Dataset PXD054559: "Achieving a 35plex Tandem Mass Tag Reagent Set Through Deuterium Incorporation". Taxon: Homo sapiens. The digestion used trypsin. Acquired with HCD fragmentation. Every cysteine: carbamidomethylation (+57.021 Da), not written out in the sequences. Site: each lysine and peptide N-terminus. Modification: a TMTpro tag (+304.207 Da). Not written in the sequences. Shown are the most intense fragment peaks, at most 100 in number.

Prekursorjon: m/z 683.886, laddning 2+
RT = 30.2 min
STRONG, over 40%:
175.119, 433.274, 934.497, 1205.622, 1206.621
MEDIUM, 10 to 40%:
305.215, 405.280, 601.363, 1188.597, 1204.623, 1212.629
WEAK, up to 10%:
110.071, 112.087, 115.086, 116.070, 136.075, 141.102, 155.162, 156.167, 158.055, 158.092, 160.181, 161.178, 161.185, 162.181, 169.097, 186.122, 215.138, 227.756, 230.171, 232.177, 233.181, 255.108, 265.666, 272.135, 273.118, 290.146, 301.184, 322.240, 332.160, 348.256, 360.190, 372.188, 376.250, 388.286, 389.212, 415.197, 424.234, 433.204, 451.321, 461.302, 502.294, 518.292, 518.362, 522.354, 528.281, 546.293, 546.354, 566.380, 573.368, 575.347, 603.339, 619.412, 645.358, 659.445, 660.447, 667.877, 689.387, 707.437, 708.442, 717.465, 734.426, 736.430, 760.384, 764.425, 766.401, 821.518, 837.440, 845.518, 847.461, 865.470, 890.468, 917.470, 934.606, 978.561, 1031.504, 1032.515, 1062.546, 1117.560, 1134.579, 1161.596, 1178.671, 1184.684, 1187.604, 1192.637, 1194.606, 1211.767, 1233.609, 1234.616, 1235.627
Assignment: QPAYTLVDR [99%]
Molecular formula: C55[13C]7H100N14[15N]2O18 | Monoisotopic mass: 1365.7577 Da | Matched intensity: 41% | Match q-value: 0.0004 | Protein match: Protein jagged-1 (JAG1, P78504) | Position in protein: 1173-1181 | Species: Homo sapiens | Observed mass: 1365.757 Da
Ion assignments: y1+ at 175.119; y2+ at 290.146; y3+ at 389.212; y4+ at 502.294; y5+ at 603.339; y6+ at 766.401; y7+ at 837.440; y8+ at 934.497; b1+ at 433.274; b3+ at 601.363; b4+ at 764.425; b5+ at 865.470; b6+ at 978.561; b8+ at 1192.637; y1-NH3+ at 158.092; y2-H2O+ at 272.135; y2-NH3+ at 273.118; y3-NH3+ at 372.188; y8-NH3+ at 917.470; b5-H2O+ at 847.461; a1+ at 405.280; a3+ at 573.368; a4+ at 736.430; int PAY at 332.160; int PAYT at 433.204; int PAYTL at 546.293; int PAYTLV at 645.358; imm R-NH3 at 112.087; imm Y at 136.075; whole tag at 305.215